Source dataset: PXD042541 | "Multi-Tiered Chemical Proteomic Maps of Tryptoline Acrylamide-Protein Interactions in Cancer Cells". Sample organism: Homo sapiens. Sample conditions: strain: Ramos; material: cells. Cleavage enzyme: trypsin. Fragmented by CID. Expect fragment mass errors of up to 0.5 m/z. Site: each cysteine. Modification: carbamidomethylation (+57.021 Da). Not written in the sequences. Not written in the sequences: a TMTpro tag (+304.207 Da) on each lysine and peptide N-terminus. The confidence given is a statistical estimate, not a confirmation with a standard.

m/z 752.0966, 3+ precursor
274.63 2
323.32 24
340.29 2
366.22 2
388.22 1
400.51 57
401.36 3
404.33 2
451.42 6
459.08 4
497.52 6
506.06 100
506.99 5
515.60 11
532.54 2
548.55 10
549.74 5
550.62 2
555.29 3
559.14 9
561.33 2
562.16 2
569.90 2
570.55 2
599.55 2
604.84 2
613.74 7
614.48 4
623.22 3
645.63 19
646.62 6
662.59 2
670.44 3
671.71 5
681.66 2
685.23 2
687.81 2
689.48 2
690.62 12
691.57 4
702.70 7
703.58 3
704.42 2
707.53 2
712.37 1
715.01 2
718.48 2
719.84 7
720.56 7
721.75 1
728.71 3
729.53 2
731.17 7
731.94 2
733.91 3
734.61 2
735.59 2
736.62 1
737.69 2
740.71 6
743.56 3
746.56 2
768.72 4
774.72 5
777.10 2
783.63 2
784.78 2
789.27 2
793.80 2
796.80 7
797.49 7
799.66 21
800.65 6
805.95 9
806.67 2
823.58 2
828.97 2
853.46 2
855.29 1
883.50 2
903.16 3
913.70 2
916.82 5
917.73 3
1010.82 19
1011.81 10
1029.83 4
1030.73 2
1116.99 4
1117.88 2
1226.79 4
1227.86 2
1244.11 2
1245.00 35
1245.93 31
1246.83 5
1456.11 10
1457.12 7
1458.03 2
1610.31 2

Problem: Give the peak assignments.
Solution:
ion	m/z
y3++	323.32
y5++	400.51
y1	451.42
y7++	506.06
b2-NH3 or b7++	515.60
y2	548.55
y2 M+1	549.74
b8++	559.14
y9++	613.74
b9++	623.22
y3	645.63
y3 M+1	646.62
b10++	671.71
b4	690.62
b4 M+1	691.57
y4	702.70
y4 M+1	703.58
b11++	728.71
b12++	777.10
y5	799.66
y5 M+1	800.65
b6	916.82
b6 M+1	917.73
y7	1010.82
b7	1029.83
b7 M+1	1030.73
b9	1245.00
b9 M+1	1245.93
b11	1456.11
b11 M+1	1457.12

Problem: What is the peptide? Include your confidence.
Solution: VQGTPELSQPNPGPPK 99%